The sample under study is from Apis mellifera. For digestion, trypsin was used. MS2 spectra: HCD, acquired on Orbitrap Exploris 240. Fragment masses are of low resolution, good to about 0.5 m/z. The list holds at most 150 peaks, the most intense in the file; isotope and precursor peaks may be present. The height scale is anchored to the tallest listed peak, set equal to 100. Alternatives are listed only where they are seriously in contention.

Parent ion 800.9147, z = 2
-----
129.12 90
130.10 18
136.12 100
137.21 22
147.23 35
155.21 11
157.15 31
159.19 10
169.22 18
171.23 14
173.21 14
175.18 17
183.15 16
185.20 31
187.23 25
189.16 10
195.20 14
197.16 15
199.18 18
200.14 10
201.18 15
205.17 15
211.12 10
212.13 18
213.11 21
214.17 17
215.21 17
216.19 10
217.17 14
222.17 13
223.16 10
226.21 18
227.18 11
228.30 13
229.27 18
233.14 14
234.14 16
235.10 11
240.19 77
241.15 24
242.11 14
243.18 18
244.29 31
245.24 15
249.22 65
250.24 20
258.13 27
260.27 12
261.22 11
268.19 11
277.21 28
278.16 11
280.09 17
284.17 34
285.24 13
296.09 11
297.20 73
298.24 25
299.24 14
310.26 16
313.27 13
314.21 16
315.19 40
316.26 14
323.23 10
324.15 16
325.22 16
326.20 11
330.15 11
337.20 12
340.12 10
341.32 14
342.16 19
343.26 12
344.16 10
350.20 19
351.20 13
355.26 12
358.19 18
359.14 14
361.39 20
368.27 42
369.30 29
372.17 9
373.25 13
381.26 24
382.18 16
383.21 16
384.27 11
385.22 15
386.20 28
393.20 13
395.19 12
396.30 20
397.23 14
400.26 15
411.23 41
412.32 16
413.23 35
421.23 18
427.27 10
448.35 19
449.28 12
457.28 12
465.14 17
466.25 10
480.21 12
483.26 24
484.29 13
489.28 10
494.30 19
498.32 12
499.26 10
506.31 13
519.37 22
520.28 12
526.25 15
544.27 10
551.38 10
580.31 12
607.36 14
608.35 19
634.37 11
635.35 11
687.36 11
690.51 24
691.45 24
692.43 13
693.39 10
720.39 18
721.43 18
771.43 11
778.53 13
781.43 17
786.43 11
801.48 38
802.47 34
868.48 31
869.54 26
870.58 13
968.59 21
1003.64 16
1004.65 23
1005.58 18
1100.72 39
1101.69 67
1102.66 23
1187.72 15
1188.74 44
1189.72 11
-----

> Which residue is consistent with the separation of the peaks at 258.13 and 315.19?
The residue mass of glycine (G) is 57.02, which matches the gap of 57.06.

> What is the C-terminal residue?
K, lysine.

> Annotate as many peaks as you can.
y1-H2O+ 129.12
y1+ 147.23
y2+ 234.14
b2-H2O+ 240.19
b2+ 258.13
b3-H2O+ 297.20
b3+ 315.19
y3+ 381.26
b4-H2O+ 396.30
b5-H2O+ 483.26
y4+ 494.30
b6-H2O+ 580.31
y6+ 690.51
y9+ 1003.64
y10+ 1100.72
y11+ 1187.72

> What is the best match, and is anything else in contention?
#1 EQGVSPPESPVIFSK (confidence 0.99)

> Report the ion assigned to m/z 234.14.
The peak at m/z 234.14 comes from y2+, that is, the last 2 residues (SK), charge 1+.

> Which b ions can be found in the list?
b2 and b3.

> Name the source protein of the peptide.
Fumarylacetoacetate hydrolase domain-containing protein 2A isoform X1 (LOC410635, A0A7M7GA24), residues 152 to 166.

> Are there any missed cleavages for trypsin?
No, none.